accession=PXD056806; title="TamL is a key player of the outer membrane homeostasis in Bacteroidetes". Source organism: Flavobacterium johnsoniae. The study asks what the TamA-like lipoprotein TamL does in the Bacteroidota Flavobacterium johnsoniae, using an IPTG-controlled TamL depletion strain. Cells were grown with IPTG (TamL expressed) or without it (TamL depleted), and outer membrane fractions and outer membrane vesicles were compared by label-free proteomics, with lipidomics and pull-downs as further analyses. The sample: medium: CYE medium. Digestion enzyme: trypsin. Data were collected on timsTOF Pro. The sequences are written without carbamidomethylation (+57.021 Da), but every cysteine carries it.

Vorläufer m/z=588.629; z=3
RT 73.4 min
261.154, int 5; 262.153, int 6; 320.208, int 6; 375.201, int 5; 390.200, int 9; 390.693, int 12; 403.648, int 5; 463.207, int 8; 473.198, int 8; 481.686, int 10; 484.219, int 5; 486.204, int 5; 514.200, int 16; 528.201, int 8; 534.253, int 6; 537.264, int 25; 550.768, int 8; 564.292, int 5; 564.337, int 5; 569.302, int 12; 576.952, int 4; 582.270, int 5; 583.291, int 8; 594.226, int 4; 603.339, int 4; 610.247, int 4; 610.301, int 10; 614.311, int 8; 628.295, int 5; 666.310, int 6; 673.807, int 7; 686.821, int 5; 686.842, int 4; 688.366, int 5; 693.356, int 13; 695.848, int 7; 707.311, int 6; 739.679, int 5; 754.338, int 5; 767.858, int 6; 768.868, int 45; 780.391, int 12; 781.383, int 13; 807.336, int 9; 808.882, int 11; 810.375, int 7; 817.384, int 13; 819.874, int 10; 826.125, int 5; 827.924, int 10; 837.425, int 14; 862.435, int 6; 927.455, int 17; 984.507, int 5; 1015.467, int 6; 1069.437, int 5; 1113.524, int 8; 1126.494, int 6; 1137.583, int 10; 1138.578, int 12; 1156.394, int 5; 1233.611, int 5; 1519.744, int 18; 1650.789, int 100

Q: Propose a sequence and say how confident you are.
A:
1. INFDHPLFSGVFENK (99%)

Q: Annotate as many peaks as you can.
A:
- y(2), 261.154
- y(3), 390.200
- y(4), 537.264
- y(6), 693.356
- y(7), 780.391
- y(7)++, 390.693
- y(8), 927.455
- y(10), 1137.583
- y(10)++, 569.302
- y(13)++, 768.868
- y(14), 1650.789
- b(3), 375.201
- b(7), 837.425
- b(8), 984.507
- b(11)++, 614.311
- y(12)-NH3++, 686.821
- y(13)-NH3, 1519.744
- y(14)-NH3++, 817.384
- b(4)-NH3, 473.198
- b(6)-NH3, 707.311
- NFDH internal, 514.200
- y(10) M+1, 1138.578

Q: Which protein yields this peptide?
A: N-terminal double-transmembrane domain-containing protein (SAMN05444388_105194, A0A1M5P117), residues 414 to 428; the same sequence is also encoded elsewhere (other genes: 1).

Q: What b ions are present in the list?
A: b3, b7, b8 and b11.

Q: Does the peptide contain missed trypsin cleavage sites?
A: No site was missed.